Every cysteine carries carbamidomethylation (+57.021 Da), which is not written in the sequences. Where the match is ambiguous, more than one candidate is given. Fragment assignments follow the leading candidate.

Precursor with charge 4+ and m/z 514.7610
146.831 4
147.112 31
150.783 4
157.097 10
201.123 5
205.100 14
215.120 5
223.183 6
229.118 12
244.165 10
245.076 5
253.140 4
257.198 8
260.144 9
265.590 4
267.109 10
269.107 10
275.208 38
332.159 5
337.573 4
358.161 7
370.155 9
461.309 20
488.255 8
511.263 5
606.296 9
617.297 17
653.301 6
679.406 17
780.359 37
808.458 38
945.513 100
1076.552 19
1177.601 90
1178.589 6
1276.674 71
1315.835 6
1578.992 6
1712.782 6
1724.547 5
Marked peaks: y8+ (945.513) | y10+ (1177.601) | y11+ (1276.674) | y7+ (808.458) | y2+ (275.208) | b6+ (780.359) | y1+ (147.112) | y4+ (461.309) | y9+ (1076.552) | y6+ (679.406) | b5+ (617.297) | int LD (229.118) | int MH (269.107) | int HE (267.109) | b2+ (260.144) | int TMH (370.155) | y2-H2O+ (257.198) | b4+ (488.255) | int LDE (358.161) | int VT (201.123) | int DE (245.076)
Best match: MKLDEYVTMHEAFSVKK, 0.99
Formula: C92H146N22O27S2 | Monoisotopic mass: 2055.0169 Da | Intensity explained: 82% | Bond coverage: 12 of 16 | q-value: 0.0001 | Taxon: Nitrososphaera viennensis | Neutral mass: 2055.015 Da | Residues the ladder does not order: M1-K2, L3-D4, A12-F13, S14-V15

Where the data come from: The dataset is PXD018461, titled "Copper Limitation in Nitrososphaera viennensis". The origin of the sample is Nitrososphaera viennensis EN76. Protease: trypsin. The measurements were made on Q Exactive Plus. The software merged each recognised isotope cluster into one peak at charge 1.